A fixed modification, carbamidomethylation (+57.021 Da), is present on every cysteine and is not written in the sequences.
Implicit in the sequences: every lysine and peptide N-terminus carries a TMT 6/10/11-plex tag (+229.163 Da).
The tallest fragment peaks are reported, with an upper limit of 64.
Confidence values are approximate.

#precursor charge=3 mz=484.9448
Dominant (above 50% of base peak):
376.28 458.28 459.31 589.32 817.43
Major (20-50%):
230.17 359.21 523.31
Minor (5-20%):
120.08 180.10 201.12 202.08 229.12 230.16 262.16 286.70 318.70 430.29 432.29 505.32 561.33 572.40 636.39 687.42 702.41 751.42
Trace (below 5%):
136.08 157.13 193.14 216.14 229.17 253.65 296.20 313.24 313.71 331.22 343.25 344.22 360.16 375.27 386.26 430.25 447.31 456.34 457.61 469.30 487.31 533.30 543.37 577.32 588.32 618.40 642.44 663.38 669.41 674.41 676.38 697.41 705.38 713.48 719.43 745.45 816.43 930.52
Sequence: EVMLDLM[Oxidation]K - 99%
Mods: oxidation on M7 | Mass error: -0.5 ppm | Explained intensity: 82% | Backbone bonds with an ion: 7 of 7 | Protein: Pyruvate kinase (pyk, A0A411DI40) | Observed mass: 1451.813 Da | Residues whose order the peaks leave open: none
Ion assignments:
* 376.28 = y(1)+
* 523.31 = y(2)+
* 262.16 = y(2)++
* 636.39 = y(3)+
* 318.70 = y(3)++
* 751.42 = y(4)+
* 359.21 = b(1)+
* 458.28 = b(2)+
* 589.32 = b(3)+
* 702.41 = b(4)+
* 817.43 = b(5)+
* 930.52 = b(6)+
* 459.31 = y(2)-CH4SO+
* 230.16 = y(2)-CH4SO++
* 253.65 = y(2)-NH3++
* 572.40 = y(3)-CH4SO+
* 286.70 = y(3)-CH4SO++
* 687.42 = y(4)-CH4SO+
* 331.22 = a(1)+
* 430.29 = a(2)+
* 561.33 = a(3)+
* 674.41 = a(4)+
* 201.12 = internal LD-CO
* 229.12 = internal LD
* 360.16 = internal MLD
* 230.17 = whole tag

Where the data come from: The sample under study is from Chryseobacterium sp. P567. Sample details: strain: WX1; material: cells; time: 24 h; medium: doxycycline degradation medium. The protease used was trypsin. Run on Orbitrap Exploris 480, fragmented with HCD.